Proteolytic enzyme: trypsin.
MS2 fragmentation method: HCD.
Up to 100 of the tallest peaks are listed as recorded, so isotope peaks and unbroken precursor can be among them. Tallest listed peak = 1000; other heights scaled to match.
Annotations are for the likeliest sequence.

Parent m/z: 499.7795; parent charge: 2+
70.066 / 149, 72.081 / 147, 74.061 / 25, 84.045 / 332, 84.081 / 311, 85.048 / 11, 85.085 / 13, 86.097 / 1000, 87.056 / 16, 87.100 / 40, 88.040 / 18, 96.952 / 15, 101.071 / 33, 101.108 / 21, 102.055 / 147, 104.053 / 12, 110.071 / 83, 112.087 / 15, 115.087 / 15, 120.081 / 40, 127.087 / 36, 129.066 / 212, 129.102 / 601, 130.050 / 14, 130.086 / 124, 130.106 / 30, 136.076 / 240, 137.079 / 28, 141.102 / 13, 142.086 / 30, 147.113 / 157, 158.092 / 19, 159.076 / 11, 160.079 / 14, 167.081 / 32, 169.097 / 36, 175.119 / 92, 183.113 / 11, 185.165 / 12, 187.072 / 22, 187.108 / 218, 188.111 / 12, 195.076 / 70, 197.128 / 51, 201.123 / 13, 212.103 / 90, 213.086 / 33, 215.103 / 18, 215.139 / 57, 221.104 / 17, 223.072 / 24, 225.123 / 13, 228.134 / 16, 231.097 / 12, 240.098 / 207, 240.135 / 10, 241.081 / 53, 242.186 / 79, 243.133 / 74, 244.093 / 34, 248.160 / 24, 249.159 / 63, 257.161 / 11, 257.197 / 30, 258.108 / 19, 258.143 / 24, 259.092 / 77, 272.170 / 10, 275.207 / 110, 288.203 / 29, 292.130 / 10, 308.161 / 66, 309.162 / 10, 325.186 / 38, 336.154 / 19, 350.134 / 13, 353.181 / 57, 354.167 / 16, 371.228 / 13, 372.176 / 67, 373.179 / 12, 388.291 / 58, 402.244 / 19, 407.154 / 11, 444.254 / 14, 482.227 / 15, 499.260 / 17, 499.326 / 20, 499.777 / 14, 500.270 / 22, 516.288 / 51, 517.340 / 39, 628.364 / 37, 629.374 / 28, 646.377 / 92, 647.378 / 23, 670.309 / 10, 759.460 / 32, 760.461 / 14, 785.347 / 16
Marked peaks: 84.045 is a1+; 84.081 is immonium K-NH3; 85.048 is a1+ iso1; 85.085 is immonium K-NH3 iso1; 86.097 is immonium L/I; 87.100 is immonium L/I iso1; 101.071 is immonium Q; 101.108 is immonium K; 102.055 is immonium E; 129.102 is y1-H2O+; 130.086 is y1-NH3+; 130.106 is y1-H2O+ iso1; 147.113 is y1+; 212.103 is a2+; 223.072 is b2-NH3+; 240.098 is b2+; 242.186 is y2-H2O+; 325.186 is a3+; 336.154 is b3-NH3+; 353.181 is b3+; 354.167 is int. IEE-H2O; 371.228 is y6-H2O++; 372.176 is int. IEE; 373.179 is int. IEE iso1; 388.291 is y3+; 482.227 is b4+; 499.326 is y4-H2O+; 499.777 is parent++; 500.270 is int. IEEK; 628.364 is y5-H2O+; 646.377 is y5+; 647.378 is y5+ iso1; 759.460 is y6+; 760.461 is y6+ iso1
Best hit: [-17.0265]-QQIEEKLK
Estimated probability: 95%
Modifications: cyclisation to pyroglutamate on the N-terminus
Formula: C44H75N11O15
Calculated mass: 997.5444 Da
Error: +0.0 ppm
Share of listed intensity explained: 58%
Cleavages seen: 5 of 7